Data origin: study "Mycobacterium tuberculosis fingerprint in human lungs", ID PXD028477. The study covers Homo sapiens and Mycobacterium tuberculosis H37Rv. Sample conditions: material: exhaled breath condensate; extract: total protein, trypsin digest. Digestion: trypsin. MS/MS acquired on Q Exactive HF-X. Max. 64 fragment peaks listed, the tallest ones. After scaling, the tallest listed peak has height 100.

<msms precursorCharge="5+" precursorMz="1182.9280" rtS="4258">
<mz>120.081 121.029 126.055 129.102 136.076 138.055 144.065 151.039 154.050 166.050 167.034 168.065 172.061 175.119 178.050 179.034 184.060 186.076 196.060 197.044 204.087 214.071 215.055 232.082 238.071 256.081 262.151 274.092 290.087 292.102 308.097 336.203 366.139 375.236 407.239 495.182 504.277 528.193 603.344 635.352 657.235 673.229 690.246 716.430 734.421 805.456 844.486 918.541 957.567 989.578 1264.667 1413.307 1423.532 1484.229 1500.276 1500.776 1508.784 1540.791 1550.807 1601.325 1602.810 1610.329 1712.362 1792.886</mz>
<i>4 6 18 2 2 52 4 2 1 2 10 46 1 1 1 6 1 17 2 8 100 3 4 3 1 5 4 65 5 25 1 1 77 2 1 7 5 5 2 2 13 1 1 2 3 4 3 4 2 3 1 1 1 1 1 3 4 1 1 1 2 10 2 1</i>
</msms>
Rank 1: VVHAVEVALATFNAESNGSYLQLVEISR carrying about 2894 Da of N-glycan of unsettled composition
Posterior probability: 90%
Could also be: none
Ion assignments: 120.08: Imm-F | 136.08: Imm-Y | 138.06: HexNAc fragment | 144.07: HexNAc fragment | 168.07: HexNAc-2H2O | 175.12: y1 | 186.08: HexNAc-H2O | 204.09: HexNAc | 262.15: y2 | 274.09: NeuAc-H2O | 292.10: NeuAc | 336.20: b3 | 366.14: HexHexNAc | 375.24: y3 | 407.24: b4 | 504.28: y4 | 528.19: Hex2HexNAc | 603.34: y5 | 635.35: b6 | 657.24: HexHexNAcNeuAc | 716.43: y6 | 734.42: b7 | 805.46: b8 | 844.49: y7 | 918.54: b9 | 957.57: y8 | 989.58: b10 | 1508.78: Y0++ | 1610.33: Y1++ | 1792.89: b18-NH3